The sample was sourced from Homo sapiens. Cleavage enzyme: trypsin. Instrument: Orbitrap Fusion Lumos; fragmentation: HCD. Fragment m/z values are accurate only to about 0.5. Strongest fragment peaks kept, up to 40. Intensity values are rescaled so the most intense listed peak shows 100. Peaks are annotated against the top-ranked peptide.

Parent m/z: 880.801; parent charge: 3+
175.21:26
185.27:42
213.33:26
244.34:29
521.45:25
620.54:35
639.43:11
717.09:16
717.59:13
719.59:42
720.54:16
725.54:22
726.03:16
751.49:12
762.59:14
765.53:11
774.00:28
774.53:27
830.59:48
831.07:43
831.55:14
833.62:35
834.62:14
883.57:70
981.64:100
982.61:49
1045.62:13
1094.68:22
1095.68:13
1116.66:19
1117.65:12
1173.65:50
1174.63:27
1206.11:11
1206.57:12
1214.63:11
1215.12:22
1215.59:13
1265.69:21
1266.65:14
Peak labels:
- 244.34: y2
- 521.45: y4
- 620.54: y5
- 719.59: y6
- 981.64: y8
- 1094.68: y9
- 1265.69: y11
- 1214.63: y22²⁺
- 213.33: b2
- 762.59: b7
- 833.62: b8
- 1045.62: b10
- 1116.66: b11
- 1173.65: b12
- 717.09: b14²⁺
- 774.00: b15²⁺
- 830.59: b16²⁺
- 185.27: a2
- 720.54: y6 M+1
- 834.62: b8 M+1
- 982.61: y8 M+1
- 1095.68: y9 M+1
- 1174.63: b12 M+1
- 1266.65: y11 M+1
Top hit: LVEGILHAPDAGW(+15.99)GNLVYVVNYPK (0.75)
Observed mass: 2639.381 Da